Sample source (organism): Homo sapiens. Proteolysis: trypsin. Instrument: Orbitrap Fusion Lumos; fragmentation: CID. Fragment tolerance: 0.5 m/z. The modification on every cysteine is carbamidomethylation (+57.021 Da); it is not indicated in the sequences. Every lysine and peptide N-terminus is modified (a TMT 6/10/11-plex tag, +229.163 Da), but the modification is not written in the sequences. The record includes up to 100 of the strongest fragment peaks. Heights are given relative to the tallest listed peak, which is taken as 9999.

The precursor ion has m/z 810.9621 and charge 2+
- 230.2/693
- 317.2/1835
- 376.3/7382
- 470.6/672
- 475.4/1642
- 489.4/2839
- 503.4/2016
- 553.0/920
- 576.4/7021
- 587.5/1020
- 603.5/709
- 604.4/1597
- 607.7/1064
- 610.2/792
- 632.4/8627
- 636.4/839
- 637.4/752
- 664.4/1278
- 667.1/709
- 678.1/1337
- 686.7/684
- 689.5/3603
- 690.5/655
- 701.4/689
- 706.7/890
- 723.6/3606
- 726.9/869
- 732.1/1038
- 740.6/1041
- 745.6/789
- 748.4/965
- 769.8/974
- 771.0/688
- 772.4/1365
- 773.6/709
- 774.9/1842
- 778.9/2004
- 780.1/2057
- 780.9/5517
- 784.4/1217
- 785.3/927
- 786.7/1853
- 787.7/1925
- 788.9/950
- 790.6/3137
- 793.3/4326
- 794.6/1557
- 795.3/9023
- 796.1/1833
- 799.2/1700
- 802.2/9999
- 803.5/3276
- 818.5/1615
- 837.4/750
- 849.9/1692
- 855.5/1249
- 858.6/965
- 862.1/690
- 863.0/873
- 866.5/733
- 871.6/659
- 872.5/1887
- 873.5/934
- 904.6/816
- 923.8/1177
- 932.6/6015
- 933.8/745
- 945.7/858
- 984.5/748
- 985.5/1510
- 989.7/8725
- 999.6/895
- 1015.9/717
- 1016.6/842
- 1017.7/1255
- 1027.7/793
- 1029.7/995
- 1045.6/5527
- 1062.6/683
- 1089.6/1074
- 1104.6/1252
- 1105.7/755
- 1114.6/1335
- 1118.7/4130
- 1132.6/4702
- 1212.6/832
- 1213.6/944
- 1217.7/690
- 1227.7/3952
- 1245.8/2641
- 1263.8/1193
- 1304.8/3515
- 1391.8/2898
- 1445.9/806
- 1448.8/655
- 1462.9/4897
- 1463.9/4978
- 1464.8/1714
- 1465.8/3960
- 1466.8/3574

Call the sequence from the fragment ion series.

The precursor m/z of 810.9621 at charge 2+ translates to a neutral mass of 1619.910 Da.

Starting from water plus a proton (19.018), the y series reads from the C-terminus:
y1 376.3: +357.3 = K(+229.16)
y2 489.4: +113.1 = L/I
y3 576.4: +87.0 = S
y4 689.5: +113.1 = L/I
y5 803.5: +114.0 = N
y6 989.7: +186.2 = W
y7 1118.7: +129.0 = E
y8 1304.8: +186.1 = W
From the last y ion up to MH+: 316.1 = S with the terminal +229.16

b series, read from the N-terminus, beginning at a proton (1.007):
b1 317.2: +316.2 = S with the terminal +229.16
b2 503.4: +186.2 = W
b3 632.4: +129.0 = E
b4 818.5: +186.1 = W
b5 932.6: +114.1 = N
b6 1045.6: +113.0 = L/I
b7 1132.6: +87.0 = S
b8 1245.8: +113.2 = L/I
MH+ - H2O - last b ion: 357.1 = K(+229.16)

Calculated mass 1619.908 Da; matched peptide SWEWNLSIK. The masses do not tell L from I, so that choice is not read from the ladders.

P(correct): 0.99
Assignments:
ion	m/z
b1	317.2
y1	376.3
a2	475.4
y2	489.4
b2	503.4
y3	576.4
a3	604.4
b3	632.4
y4	689.5
y4 13C	690.5
prec-H2O(2+)	802.2
y5	803.5
b4	818.5
a5	904.6
b5	932.6
y6	989.7
b6-H2O	1027.7
b6	1045.6
a7	1104.6
b7-H2O	1114.6
y7	1118.7
b7	1132.6
a8	1217.7
b8-H2O	1227.7
b8	1245.8
y8	1304.8